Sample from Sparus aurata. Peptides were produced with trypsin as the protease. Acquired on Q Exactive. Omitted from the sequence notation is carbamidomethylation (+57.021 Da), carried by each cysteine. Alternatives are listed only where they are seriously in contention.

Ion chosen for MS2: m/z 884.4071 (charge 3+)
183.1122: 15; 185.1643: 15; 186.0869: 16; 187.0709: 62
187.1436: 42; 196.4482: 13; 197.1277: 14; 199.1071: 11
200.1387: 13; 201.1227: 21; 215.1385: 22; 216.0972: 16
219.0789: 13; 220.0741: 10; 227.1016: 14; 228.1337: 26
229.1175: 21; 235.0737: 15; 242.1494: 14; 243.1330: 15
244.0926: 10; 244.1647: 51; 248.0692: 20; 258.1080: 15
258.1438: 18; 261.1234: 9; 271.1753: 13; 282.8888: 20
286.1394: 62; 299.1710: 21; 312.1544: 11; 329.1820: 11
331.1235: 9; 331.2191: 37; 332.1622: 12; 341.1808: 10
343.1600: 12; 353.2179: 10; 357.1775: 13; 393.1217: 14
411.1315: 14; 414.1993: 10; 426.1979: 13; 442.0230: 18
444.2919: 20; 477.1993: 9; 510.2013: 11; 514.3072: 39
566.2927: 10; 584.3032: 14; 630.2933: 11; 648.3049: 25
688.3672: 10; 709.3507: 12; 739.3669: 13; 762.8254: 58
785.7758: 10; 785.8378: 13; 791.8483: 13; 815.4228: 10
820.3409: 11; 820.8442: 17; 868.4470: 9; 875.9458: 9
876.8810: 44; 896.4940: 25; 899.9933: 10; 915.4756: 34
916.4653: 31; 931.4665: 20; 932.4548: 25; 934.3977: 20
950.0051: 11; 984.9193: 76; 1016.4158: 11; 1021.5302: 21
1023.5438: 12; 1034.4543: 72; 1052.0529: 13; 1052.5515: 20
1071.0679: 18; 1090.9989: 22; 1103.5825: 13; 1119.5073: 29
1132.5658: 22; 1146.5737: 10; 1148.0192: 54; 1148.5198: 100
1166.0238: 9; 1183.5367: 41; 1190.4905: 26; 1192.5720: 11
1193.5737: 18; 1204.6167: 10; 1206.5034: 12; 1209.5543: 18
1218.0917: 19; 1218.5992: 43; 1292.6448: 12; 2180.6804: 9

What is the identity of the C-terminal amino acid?
Arginine, R.

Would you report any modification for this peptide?
None.

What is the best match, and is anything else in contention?
GEVAGGLVTDLDNCSVMAVDSDDRR, 99%

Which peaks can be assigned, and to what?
[(186.0869, "internal-AGG"), (187.0709, "b2"), (228.1337, "internal-VAG"), (258.1438, "a3"), (286.1394, "b3"), (299.1710, "internal-AGGL"), (329.1820, "a4"), (331.2191, "y2"), (343.1600, "internal-LDN"), (357.1775, "b4"), (414.1993, "b5"), (566.2927, "b7-H2O"), (584.3032, "b7"), (630.2933, "y5-H2O"), (648.3049, "y5"), (762.8254, "y13 2+"), (820.3409, "y14 2+"), (820.8442, "y14 2+ isotope"), (876.8810, "y15 2+"), (934.3977, "y16 2+"), (984.9193, "y17 2+"), (1034.4543, "y18 2+"), (1090.9989, "y19 2+"), (1119.5073, "y20 2+"), (1148.0192, "y21 2+"), (1148.5198, "y21 2+ isotope"), (1183.5367, "y22 2+")]

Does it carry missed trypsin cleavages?
1, after R24.

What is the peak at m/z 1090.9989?
m/z: 1090.9989 | Ion: y19 2+ | Description: the last 19 residues (LVTDLDNCSVMAVDSDDRR), charge 2+

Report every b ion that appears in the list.
b2, b3, b4, b5 and b7.

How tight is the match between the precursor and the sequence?
Computed m/z 884.4060, giving +1.2 ppm error.